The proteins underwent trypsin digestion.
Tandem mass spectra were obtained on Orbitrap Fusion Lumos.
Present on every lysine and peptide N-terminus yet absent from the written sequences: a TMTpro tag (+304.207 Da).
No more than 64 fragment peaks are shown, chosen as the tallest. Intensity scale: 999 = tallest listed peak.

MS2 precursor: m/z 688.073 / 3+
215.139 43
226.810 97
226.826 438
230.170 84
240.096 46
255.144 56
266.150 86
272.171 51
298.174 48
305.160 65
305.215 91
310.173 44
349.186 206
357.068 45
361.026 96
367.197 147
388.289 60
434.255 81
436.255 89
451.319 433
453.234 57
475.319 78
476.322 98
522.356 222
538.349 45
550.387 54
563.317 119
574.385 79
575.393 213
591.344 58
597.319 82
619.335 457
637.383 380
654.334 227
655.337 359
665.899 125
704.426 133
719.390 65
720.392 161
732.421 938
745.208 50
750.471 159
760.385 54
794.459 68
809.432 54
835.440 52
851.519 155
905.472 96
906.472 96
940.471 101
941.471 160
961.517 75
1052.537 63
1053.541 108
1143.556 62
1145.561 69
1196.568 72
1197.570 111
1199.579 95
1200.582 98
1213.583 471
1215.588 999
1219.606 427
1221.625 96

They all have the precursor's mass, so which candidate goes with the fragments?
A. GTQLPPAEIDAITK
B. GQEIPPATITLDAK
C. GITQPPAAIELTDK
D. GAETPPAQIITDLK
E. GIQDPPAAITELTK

Best fit: B
Matched ions (b and y): 4 for A, 8 for B, 4 for C, 1 for D and 3 for E.

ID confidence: secure
Peaks accounted for: 266.15 -> PPA internal; 305.22 -> intact tag; 367.20 -> PPAT internal; 451.32 -> y1+; 522.36 -> y2+; 591.34 -> a3+; 619.34 -> b3+; 637.38 -> y3+; 665.90 -> y10++; 704.43 -> a4+; 732.42 -> b4+; 750.47 -> y4+; 851.52 -> y5+